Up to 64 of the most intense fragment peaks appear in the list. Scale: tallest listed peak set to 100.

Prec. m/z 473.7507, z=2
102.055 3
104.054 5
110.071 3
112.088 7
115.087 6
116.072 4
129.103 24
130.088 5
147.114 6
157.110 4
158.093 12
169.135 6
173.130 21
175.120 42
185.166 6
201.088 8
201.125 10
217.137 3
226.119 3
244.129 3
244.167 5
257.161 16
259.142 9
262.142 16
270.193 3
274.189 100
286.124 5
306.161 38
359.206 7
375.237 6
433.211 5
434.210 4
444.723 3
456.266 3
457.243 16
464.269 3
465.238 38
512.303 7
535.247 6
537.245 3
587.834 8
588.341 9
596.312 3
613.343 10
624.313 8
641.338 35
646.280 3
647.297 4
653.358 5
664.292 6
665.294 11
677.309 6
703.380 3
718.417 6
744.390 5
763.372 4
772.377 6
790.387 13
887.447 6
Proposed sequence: RLNQEMR (prob. 0.95)
Modified residues: none | Calculated monoisotopic mass: 945.4814 Da | Precursor mass error: +5.7 ppm | Matched intensity: 38% | Protein match: Uncharacterized protein (C3Y92_10690, A0A4P6HKB6) | Location: 51-57 | Precursor neutral mass: 945.487 Da
Explained peaks: imm E at 102.055, imm M at 104.054, imm R-17 at 112.088, y1-18 at 157.110, y1-17 at 158.093, y1 at 175.120, b2 at 270.193, y2 at 306.161, parent-17^2+ at 465.238, b4 at 512.303, a5 at 613.343, b5-17 at 624.313, b5 at 641.338, y5 at 677.309, b6 at 772.377, y6 at 790.387

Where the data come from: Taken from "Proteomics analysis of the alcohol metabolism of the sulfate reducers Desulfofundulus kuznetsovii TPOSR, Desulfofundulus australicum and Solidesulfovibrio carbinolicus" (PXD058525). Sample details: material: cells; genotype: wild type; treatment: electron donor: methanol; dose: 20 mM; medium: sulfate basal medium with cobalt and vitamin B12; time: mid-exponential phase. enzyme=trypsin. Fragmentation was carried out by HCD, with Orbitrap Exploris 480 as the instrument.